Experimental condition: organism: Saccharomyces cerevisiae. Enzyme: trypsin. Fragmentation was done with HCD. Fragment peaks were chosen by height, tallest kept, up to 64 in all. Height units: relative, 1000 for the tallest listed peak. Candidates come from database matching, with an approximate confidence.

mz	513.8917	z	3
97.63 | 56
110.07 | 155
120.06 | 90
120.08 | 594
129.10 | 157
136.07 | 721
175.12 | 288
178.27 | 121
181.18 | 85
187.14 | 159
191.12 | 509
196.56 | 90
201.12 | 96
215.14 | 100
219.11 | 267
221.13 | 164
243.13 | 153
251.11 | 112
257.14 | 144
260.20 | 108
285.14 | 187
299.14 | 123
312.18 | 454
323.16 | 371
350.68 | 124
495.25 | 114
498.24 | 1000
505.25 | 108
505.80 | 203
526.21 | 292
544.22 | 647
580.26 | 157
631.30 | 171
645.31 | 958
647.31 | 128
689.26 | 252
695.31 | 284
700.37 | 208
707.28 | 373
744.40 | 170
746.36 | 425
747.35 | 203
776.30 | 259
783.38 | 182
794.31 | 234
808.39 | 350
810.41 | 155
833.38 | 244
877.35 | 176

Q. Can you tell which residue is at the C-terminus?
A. R (arginine).

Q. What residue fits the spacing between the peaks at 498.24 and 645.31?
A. That is a gap of 147.07, so it matches phenylalanine (F) (residue mass 147.07).

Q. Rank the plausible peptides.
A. HFDGSYSTFGEHR (99%)

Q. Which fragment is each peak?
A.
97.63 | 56 none
110.07 | 155 imm. H
120.06 | 90 none
120.08 | 594 imm. F
129.10 | 157 none
136.07 | 721 imm. Y
175.12 | 288 y1+
178.27 | 121 none
181.18 | 85 none
187.14 | 159 none
191.12 | 509 none
196.56 | 90 none
201.12 | 96 none
215.14 | 100 none
219.11 | 267 none
221.13 | 164 none
243.13 | 153 none
251.11 | 112 none
257.14 | 144 a2+
260.20 | 108 none
285.14 | 187 b2+
299.14 | 123 none
312.18 | 454 y2+
323.16 | 371 y5++
350.68 | 124 none
495.25 | 114 none
498.24 | 1000 y4+
505.25 | 108 none
505.80 | 203 none
526.21 | 292 b5-H2O+
544.22 | 647 b5+
580.26 | 157 none
631.30 | 171 none
645.31 | 958 y5+
647.31 | 128 none
689.26 | 252 b6-H2O+
695.31 | 284 none
700.37 | 208 none
707.28 | 373 b6+
744.40 | 170 none
746.36 | 425 y6+
747.35 | 203 none
776.30 | 259 b7-H2O+
783.38 | 182 none
794.31 | 234 b7+
808.39 | 350 none
810.41 | 155 none
833.38 | 244 y7+
877.35 | 176 b8-H2O+

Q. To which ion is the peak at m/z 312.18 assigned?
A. At m/z 312.18: y2+, corresponding to the last 2 residues (HR), charge 1+.

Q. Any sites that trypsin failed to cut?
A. Missed sites: 0.